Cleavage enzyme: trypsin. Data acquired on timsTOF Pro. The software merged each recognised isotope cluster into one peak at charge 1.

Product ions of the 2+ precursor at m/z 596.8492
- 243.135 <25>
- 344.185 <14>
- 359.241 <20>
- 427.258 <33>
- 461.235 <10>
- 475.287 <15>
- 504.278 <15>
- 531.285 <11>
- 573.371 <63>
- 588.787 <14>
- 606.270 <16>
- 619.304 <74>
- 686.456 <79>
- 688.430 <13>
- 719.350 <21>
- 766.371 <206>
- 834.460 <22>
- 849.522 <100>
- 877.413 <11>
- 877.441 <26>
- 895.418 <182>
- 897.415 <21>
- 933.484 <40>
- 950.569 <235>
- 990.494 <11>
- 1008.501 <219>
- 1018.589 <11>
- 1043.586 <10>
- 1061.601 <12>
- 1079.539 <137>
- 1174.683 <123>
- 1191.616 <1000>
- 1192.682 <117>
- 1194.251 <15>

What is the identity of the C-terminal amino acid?
R, arginine.

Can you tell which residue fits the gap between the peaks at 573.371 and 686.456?
The spacing comes out at 113.085. That corresponds to leucine or isoleucine (L/I), residue mass 113.084.

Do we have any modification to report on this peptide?
Yep: hydroxyisobutyrylation on K6.

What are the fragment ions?
y3 = 359.241; y4 = 573.371; y5 = 686.456; y6 = 849.522; y7 = 950.569; b2 = 243.135; b3 = 344.185; b6 = 834.460; b8 = 1018.589; y8-18 = 1061.601

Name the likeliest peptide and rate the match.
- LETYLK[hydroxyisobutyryl]IAR - probable, 90%

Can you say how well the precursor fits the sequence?
Theory gives m/z 596.8504; the error is then -2.1 ppm.